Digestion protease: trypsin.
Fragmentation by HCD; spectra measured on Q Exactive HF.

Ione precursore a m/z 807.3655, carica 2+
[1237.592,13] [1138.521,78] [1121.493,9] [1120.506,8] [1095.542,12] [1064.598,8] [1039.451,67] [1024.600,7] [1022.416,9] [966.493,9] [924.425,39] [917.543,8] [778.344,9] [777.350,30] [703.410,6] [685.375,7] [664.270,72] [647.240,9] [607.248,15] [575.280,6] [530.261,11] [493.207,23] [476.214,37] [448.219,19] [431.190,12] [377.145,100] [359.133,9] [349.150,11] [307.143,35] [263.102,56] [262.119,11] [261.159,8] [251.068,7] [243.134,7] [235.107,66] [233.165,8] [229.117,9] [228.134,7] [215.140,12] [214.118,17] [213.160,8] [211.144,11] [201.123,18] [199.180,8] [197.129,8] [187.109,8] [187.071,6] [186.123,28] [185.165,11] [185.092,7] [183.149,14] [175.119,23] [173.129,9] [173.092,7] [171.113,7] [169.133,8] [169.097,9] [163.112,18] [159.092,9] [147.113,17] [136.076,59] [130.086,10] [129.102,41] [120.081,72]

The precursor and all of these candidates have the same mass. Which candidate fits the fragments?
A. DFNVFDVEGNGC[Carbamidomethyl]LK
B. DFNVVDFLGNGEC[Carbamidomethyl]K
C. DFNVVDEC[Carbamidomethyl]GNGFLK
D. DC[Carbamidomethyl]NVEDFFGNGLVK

Answer: B
Series b and y, matched ions: 7 for A, 14 for B, 9 for C and 1 for D.

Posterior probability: 99%
Annotation: 120.081: immonium F | 129.102: y1-H2O | 130.086: y1-NH3 | 147.113: y1 | 171.113: internal LG | 186.123: internal NV-CO | 187.071: internal GE | 214.118: internal NV | 233.165: internal FL-CO | 235.107: a2 | 261.159: internal FL | 262.119: internal FN | 263.102: b2 | 307.143: y2 | 349.150: a3 | 359.133: b3-H2O | 377.145: b3 | 448.219: a4 | 476.214: b4 | 493.207: y4 | 575.280: b5 | 607.248: y5 | 647.240: y6-NH3 | 664.270: y6 | 777.350: y7 | 924.425: y8 | 1022.416: y9-NH3 | 1039.451: y9 | 1120.506: y10-H2O | 1121.493: y10-NH3 | 1138.521: y10 | 1237.592: y11